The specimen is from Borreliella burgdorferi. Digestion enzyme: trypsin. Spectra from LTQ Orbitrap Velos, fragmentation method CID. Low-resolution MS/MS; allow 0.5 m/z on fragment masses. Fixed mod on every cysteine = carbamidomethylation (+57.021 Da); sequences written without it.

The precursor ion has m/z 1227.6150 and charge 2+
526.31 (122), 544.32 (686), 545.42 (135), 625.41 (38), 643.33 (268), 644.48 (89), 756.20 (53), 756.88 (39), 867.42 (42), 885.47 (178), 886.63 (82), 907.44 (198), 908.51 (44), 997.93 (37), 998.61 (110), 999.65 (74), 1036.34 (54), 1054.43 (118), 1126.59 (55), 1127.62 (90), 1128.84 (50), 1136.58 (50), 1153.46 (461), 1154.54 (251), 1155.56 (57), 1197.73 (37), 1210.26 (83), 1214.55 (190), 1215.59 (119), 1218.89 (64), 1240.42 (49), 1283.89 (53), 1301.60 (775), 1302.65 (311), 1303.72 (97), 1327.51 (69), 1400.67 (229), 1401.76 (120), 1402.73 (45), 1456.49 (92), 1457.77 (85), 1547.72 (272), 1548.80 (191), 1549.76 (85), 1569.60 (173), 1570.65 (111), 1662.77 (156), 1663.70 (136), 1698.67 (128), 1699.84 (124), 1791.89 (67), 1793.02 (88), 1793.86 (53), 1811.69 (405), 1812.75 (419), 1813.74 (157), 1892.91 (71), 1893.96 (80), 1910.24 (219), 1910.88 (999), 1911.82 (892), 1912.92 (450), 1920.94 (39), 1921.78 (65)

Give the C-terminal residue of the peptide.
K = lysine.

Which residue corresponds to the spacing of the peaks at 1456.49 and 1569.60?
Observed 113.11, residue mass 113.08, matched to leucine or isoleucine (L/I).

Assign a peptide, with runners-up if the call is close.
1. YKIEEEDFVSSEIEIVPAGTAK (prob. 99%)

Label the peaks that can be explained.
544.32: y6
643.33: y7
885.47: y9
998.61: y10
1127.62: y11
1214.55: y12
1301.60: y13
1400.67: y14
1547.72: y15
1662.77: y16
1791.89: y17
1920.94: y18
907.44: b7
1054.43: b8
1153.46: b9
1240.42: b10
1327.51: b11
1456.49: b12
1569.60: b13
1698.67: b14
1811.69: b15
1910.88: b16
526.31: y6-18
625.41: y7-18
867.42: y9-18
1036.34: b8-18
1136.58: b9-17
1892.91: b16-18
545.42: y6 M+1
644.48: y7 M+1
886.63: y9 M+1
908.51: b7 M+1
999.65: y10 M+1
1154.54: b9 M+1
1215.59: y12 M+1
1302.65: y13 M+1
1401.76: y14 M+1
1548.80: y15 M+1
1570.65: b13 M+1
1663.70: y16 M+1
1699.84: b14 M+1
1793.02: y17 M+1
1812.75: b15 M+1
1911.82: b16 M+1

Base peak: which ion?
For m/z 1910.88, the assignment is b16: the first 16 residues (YKIEEEDFVSSEIEIV), charge 1+.

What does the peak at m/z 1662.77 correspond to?
The signal at m/z 1662.77 corresponds to y16, namely the last 16 residues (DFVSSEIEIVPAGTAK), charge 1+.

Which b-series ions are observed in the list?
b7, b8, b9, b10, b11, b12, b13, b14, b15 and b16.

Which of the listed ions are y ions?
y6, y7, y9, y10, y11, y12, y13, y14, y15, y16, y17 and y18.